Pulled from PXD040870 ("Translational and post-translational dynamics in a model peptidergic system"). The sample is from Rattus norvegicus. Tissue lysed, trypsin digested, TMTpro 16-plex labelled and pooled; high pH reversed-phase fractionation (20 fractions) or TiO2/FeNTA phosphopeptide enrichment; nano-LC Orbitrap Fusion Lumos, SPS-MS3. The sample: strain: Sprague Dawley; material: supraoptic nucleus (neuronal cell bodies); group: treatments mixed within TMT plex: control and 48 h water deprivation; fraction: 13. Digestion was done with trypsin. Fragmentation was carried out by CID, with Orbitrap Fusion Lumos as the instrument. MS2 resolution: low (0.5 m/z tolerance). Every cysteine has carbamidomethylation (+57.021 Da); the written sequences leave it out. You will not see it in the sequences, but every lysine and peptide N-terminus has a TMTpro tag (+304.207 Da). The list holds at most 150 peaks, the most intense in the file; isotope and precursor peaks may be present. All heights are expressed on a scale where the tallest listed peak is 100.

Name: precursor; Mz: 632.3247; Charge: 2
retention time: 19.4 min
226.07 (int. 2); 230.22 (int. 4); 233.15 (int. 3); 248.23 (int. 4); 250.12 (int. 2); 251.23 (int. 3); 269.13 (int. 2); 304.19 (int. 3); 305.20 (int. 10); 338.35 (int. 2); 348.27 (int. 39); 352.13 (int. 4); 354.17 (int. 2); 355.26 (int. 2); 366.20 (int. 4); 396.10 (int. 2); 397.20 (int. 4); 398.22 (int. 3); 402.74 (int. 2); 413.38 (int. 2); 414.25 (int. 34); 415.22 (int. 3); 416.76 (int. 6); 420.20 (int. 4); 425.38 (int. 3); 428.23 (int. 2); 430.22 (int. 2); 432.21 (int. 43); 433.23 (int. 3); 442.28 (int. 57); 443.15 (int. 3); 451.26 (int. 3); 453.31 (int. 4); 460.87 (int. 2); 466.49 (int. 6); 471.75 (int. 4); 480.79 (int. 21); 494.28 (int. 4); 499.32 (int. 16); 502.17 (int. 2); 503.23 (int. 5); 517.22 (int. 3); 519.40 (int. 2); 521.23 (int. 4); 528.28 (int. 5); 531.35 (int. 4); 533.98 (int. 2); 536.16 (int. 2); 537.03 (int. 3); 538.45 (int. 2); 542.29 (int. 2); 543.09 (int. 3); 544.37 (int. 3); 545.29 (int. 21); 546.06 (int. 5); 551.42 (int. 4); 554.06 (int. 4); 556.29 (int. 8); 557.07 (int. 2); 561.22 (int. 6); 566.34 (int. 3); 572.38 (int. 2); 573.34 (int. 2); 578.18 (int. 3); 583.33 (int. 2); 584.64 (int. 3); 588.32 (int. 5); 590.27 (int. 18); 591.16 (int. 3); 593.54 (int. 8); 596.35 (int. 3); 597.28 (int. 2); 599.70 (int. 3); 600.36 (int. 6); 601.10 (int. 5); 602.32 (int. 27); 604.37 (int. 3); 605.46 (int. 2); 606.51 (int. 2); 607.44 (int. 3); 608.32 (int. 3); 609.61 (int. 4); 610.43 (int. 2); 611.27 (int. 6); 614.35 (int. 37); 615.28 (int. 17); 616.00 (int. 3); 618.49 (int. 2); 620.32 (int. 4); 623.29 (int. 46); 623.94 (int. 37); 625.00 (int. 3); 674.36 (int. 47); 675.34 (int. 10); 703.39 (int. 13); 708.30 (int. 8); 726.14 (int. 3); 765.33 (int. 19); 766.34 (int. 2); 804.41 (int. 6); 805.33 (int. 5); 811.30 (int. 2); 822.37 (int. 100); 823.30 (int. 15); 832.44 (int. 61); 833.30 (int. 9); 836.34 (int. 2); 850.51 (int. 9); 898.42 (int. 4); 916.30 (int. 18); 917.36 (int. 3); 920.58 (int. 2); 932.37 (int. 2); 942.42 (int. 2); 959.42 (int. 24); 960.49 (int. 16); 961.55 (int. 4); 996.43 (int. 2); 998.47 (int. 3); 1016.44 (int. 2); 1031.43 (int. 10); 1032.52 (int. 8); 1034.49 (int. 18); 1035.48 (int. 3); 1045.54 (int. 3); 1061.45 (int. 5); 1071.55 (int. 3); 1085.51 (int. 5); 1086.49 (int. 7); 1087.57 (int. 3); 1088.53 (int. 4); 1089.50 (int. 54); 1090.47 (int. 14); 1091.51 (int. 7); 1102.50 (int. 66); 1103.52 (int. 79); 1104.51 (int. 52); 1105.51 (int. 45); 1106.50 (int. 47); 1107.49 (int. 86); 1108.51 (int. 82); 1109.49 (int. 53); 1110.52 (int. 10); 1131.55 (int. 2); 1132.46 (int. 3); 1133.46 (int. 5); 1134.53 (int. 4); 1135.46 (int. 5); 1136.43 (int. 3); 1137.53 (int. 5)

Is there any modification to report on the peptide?
No, none to report.

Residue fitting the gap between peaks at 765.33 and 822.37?
The residue matching the gap of 57.04 is glycine (G), residue mass 57.02.

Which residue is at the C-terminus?
Arginine [R].

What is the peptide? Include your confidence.
HGGFEQER (very strong)

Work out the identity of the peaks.
304.19,y2
432.21,y3
561.22,y4
708.30,y5
765.33,y6
822.37,y7
442.28,b1
499.32,b2
556.29,b3
703.39,b4
832.44,b5
960.49,b6
480.79,b6^2+
1089.50,b7
545.29,b7^2+
1071.55,b7-H2O
414.25,a1
528.28,a3
623.29,precursor-H2O^2+
433.23,y3 isotope
443.15,b1 isotope
766.34,y6 isotope
823.30,y7 isotope
833.30,b5 isotope
961.55,b6 isotope
1090.47,b7 isotope